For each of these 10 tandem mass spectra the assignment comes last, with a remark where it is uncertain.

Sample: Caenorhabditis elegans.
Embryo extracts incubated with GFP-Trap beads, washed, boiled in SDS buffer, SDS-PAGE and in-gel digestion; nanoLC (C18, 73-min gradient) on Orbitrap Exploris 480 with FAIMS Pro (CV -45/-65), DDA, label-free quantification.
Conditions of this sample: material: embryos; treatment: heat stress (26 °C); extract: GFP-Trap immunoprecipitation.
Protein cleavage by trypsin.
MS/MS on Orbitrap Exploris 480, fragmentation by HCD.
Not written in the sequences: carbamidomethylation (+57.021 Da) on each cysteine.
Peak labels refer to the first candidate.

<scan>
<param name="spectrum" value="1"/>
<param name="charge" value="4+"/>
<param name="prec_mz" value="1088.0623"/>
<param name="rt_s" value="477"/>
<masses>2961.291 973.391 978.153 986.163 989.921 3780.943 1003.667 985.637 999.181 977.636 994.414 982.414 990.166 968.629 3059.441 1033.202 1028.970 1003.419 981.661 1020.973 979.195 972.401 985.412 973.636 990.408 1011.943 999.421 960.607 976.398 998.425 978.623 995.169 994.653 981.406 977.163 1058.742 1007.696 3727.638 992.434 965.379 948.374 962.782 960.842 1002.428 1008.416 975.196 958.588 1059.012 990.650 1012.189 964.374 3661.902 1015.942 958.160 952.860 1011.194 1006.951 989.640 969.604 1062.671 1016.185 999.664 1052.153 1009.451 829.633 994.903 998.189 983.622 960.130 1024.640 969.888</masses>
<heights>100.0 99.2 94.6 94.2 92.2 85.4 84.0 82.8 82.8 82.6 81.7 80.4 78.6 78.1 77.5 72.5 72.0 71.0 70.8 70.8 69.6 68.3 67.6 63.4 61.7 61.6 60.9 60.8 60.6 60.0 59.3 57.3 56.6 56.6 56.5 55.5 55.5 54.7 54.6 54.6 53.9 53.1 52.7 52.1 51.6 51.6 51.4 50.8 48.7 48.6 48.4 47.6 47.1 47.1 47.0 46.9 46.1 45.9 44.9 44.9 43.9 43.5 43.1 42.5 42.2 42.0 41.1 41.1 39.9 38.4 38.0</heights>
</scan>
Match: none found

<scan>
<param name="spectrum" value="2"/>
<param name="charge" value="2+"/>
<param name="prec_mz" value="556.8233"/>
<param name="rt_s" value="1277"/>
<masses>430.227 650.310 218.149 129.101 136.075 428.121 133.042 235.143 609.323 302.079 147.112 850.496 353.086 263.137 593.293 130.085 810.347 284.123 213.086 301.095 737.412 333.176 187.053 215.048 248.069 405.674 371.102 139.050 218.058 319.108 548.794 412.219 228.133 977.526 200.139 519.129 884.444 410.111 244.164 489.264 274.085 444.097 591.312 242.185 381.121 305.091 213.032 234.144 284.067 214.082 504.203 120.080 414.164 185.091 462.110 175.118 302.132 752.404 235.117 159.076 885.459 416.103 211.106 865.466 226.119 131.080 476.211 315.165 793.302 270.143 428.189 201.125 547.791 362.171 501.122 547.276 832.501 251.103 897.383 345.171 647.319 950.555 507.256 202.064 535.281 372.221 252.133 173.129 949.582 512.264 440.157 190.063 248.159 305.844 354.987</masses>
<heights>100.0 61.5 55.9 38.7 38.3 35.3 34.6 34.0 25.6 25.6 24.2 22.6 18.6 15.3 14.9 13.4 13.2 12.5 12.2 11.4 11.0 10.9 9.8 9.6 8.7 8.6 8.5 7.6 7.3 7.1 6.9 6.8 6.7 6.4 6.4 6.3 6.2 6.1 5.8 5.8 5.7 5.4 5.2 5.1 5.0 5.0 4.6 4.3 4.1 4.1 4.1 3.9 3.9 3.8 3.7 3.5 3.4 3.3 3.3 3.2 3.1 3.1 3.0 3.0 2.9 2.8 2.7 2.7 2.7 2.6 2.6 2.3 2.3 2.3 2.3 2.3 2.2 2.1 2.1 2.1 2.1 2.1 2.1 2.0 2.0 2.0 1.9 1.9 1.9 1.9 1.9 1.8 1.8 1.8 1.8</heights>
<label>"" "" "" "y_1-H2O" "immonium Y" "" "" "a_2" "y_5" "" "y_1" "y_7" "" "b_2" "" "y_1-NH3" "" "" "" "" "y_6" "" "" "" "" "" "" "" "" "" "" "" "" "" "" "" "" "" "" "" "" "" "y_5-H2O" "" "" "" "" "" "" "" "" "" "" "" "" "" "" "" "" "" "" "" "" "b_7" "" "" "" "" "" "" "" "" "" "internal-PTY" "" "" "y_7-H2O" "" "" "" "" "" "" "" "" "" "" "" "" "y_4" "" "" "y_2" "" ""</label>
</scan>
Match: YVLKPTYTK (confidence 95%)
Error: +3.9 ppm | Intensity explained: 26% | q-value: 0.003 | From protein: Ubiquitin carboxyl-terminal hydrolase 39 (usp-39, O44787) | Species: Caenorhabditis elegans | Residues the ladder does not order: Y1-V2, T6-Y7

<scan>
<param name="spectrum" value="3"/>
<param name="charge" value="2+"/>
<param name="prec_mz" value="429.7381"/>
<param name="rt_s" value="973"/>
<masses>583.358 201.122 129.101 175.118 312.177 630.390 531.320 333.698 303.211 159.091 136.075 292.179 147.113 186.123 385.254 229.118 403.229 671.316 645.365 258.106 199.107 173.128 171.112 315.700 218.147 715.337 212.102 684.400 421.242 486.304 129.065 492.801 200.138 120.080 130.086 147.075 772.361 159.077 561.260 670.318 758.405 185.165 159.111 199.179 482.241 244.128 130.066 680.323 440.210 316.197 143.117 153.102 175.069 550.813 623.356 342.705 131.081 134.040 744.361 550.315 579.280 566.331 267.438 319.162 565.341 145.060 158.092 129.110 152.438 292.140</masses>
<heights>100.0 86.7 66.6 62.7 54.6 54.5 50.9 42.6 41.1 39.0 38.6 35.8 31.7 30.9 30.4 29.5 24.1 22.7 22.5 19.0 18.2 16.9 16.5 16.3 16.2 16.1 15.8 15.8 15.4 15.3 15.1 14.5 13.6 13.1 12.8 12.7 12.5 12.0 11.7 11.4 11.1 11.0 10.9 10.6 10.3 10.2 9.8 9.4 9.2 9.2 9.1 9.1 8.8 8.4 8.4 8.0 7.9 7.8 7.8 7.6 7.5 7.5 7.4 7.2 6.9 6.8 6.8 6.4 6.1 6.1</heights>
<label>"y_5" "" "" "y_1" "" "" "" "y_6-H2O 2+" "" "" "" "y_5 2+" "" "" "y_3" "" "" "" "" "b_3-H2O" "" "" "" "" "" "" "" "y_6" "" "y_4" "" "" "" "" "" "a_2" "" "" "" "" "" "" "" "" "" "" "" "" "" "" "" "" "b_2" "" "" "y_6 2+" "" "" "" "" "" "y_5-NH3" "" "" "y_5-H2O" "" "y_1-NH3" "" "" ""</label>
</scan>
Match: SSTPTPLR (confidence 80%)

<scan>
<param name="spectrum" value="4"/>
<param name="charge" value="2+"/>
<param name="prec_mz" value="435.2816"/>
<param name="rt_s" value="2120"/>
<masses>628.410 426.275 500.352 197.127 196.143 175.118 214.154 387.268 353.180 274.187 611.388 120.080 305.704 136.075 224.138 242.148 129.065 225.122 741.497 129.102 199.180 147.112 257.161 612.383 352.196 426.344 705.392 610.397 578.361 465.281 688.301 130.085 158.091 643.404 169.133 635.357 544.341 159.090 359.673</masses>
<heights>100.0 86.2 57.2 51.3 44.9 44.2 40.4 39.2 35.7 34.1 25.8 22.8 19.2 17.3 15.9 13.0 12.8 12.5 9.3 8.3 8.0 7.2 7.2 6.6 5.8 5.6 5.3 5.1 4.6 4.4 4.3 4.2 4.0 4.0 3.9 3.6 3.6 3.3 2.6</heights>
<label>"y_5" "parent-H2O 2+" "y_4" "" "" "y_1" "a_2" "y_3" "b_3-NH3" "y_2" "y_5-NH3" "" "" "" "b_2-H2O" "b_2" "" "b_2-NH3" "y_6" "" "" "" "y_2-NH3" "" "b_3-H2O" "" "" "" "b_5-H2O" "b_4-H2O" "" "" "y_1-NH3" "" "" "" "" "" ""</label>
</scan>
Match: QIQLIVR (confidence 98%)
Error: -0.9 ppm | Intensity explained: 69% | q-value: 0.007 | From protein: UBA domain-containing protein (CELE_T24B8.7, G5EG81) | Species: Caenorhabditis elegans | Residues the ladder does not order: none

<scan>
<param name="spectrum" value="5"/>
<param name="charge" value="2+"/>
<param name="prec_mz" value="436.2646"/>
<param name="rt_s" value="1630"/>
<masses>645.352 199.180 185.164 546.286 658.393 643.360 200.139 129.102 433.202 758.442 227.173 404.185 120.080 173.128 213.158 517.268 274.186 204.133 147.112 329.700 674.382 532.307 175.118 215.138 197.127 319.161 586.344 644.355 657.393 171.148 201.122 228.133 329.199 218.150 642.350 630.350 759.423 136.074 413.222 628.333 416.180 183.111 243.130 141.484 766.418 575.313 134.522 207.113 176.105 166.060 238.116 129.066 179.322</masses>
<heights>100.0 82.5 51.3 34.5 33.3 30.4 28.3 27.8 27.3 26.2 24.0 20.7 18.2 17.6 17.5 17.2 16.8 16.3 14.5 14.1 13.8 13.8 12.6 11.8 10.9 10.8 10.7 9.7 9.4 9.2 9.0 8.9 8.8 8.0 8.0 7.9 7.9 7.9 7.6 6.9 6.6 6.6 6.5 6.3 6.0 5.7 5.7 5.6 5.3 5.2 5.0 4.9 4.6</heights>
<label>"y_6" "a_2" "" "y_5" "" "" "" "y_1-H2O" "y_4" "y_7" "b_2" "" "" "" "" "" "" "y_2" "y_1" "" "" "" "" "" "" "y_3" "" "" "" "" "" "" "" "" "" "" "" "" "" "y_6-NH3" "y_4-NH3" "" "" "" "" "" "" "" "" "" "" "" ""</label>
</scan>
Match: IIVLNDGK (confidence 99%)
Error: -3.2 ppm | Intensity explained: 43% | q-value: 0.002 | From protein: Multidrug resistance-associated protein 1 (mrp-4, G5EFP3) | Species: Caenorhabditis elegans | Residues the ladder does not order: none

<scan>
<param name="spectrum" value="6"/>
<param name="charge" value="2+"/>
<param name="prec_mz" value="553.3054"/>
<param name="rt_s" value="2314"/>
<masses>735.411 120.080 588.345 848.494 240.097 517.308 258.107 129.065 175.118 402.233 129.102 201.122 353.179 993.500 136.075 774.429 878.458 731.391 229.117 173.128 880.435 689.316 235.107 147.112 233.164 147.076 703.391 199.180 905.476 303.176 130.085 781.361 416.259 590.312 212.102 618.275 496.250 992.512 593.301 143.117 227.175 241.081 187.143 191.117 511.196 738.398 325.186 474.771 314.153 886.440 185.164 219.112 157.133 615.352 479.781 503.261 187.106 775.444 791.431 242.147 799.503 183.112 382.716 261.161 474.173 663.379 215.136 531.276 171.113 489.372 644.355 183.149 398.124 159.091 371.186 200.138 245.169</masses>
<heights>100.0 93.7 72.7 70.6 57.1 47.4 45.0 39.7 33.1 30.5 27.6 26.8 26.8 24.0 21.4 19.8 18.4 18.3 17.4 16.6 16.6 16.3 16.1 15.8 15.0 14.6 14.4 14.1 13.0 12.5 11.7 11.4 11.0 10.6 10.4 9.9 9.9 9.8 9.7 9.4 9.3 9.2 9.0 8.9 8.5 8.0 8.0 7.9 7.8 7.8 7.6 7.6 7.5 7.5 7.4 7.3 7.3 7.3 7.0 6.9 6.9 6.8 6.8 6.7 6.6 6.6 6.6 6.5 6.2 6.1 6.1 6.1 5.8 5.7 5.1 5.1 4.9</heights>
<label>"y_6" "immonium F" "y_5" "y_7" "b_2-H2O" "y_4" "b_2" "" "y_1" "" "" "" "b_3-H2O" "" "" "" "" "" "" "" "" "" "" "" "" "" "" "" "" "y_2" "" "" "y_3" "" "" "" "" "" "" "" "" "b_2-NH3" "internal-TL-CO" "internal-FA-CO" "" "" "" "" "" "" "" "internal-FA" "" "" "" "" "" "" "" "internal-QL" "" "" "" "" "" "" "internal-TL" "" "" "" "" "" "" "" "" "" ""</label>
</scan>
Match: EQLFATLQR (confidence 99%)
Error: +3.2 ppm | Intensity explained: 47% | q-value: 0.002 | From protein: Myosin motor domain-containing protein (hum-4, Q20456) | Species: Caenorhabditis elegans | Residues the ladder does not order: E1-Q2

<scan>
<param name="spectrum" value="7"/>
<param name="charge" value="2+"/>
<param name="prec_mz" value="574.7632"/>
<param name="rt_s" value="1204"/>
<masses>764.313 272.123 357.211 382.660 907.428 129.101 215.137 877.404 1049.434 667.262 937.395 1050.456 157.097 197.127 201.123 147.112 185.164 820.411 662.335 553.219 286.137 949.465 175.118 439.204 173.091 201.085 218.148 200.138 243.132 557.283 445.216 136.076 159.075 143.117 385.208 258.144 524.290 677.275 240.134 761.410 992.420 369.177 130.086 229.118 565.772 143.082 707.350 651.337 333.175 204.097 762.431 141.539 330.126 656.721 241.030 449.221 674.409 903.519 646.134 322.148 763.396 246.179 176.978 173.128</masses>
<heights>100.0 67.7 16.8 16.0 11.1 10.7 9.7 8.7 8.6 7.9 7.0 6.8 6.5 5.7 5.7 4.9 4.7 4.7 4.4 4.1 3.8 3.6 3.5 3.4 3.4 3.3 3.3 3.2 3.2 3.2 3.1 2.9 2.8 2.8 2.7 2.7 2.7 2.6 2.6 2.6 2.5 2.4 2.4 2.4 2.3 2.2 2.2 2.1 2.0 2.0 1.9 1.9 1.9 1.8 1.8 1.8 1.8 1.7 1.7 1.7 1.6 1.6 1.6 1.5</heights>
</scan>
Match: none found

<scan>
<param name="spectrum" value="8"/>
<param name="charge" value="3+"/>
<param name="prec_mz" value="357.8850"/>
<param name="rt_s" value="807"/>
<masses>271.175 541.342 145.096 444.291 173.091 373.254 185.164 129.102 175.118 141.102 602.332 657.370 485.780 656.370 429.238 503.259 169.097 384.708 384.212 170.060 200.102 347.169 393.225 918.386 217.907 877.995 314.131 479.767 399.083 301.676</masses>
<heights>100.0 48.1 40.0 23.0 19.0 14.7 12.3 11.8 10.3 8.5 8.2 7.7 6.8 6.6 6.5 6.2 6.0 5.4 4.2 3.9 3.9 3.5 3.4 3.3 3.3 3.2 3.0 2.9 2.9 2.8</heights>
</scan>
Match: none found

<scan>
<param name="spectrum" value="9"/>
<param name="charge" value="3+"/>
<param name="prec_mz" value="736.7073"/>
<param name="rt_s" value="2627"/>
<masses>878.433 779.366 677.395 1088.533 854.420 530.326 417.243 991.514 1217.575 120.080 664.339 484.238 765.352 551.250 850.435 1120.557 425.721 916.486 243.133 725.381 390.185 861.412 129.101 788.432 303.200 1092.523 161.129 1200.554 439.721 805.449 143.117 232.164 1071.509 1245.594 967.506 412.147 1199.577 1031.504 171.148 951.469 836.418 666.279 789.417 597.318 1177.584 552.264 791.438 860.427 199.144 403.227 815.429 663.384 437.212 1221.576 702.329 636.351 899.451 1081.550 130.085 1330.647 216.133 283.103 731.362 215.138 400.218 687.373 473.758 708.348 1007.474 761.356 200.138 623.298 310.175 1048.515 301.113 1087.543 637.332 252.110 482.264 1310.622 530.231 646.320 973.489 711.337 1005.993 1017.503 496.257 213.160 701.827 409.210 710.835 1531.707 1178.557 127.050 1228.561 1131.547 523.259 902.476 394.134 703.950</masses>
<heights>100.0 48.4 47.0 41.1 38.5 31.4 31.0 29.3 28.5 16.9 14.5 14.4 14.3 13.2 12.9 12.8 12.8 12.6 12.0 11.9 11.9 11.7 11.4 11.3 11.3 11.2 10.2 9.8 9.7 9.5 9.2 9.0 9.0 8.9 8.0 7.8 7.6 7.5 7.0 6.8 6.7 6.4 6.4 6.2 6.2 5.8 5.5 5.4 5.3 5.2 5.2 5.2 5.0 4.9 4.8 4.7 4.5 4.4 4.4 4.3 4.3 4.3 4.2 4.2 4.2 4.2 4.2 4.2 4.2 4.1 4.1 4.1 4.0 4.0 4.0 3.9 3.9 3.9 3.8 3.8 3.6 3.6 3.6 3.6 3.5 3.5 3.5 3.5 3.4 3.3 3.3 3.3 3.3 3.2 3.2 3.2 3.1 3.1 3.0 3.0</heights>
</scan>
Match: unknown

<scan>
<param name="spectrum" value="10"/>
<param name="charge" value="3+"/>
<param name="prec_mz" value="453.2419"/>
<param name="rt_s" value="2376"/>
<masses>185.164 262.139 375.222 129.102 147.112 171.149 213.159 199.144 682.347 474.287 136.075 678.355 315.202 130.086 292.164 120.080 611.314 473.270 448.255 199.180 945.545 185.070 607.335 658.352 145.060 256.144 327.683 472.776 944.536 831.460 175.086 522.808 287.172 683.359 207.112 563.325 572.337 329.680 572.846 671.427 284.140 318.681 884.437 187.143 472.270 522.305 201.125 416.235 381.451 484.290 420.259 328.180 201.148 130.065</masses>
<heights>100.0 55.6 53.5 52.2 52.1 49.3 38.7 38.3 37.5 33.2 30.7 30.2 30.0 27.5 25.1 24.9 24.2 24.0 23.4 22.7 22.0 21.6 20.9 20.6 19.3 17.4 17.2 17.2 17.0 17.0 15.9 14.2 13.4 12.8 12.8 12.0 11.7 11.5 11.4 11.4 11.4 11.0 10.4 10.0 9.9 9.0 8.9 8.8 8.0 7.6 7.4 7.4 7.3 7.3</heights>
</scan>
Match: no confident match